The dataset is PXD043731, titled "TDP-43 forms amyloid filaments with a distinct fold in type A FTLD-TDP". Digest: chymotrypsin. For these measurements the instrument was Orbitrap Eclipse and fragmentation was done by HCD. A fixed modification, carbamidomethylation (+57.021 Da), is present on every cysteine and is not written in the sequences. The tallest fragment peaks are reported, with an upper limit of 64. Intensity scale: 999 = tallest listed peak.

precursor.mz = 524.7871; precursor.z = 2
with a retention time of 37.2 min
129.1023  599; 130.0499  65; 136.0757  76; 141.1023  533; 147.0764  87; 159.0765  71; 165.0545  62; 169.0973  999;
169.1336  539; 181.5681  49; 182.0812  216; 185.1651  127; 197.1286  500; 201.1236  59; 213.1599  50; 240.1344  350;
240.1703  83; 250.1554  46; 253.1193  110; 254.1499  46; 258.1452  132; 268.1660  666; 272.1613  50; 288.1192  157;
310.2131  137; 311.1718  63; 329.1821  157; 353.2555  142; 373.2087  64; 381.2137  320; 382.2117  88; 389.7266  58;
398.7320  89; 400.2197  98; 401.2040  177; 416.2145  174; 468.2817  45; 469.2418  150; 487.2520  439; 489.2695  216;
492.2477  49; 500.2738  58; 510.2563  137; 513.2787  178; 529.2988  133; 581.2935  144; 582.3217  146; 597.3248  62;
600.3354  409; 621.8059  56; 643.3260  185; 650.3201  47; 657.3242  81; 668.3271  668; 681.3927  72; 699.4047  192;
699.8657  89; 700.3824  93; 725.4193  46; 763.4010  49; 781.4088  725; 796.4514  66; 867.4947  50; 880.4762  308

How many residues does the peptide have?
It has 10 residues.

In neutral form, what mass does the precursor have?
1047.560 Da [(m/z − 1.00728) × 2].

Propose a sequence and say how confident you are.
{"APVISAEKAY": "99%"}

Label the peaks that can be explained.
- 136.0757: immonium Y
- 141.1023: a2
- 159.0765: internal-SA
- 169.0973: b2
- 169.1336: internal-PV-28
- 182.0812: y1
- 185.1651: internal-VI-28
- 197.1286: internal-PV
- 201.1236: internal-IS
- 213.1599: internal-VI
- 240.1344: internal-EK-18
- 240.1703: a3
- 250.1554: b3-18
- 253.1193: y2
- 254.1499: internal-ISA-18
- 258.1452: internal-EK
- 268.1660: b3
- 272.1613: internal-ISA
- 288.1192: internal-SAE
- 310.2131: internal-PVI
- 311.1718: internal-AEK-18
- 329.1821: internal-AEK
- 381.2137: y3
- 389.7266: b8-18^2+
- 398.7320: b8^2+
- 400.2197: internal-AEKA
- 401.2040: internal-ISAE
- 416.2145: internal-SAEK
- 468.2817: b5
- 489.2695: y9^2+
- 492.2477: y4-18
- 510.2563: y4
- 581.2935: y5
- 597.3248: internal-PVISAE
- 650.3201: y6-18
- 668.3271: y6
- 763.4010: y7-18
- 781.4088: y7
- 796.4514: b8
- 867.4947: b9
- 880.4762: y8

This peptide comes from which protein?
Tubulin alpha-1A chain (TUBA1A, Q71U36), residues 273 to 282; it is shared, with other genes numbering 5.

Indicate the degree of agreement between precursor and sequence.
m/z (calc) = 524.7873; error = -0.4 ppm.

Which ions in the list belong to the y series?
y1, y2, y3, y4, y5, y6, y7, y8 and y9.

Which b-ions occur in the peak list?
b2, b3, b5, b8 and b9.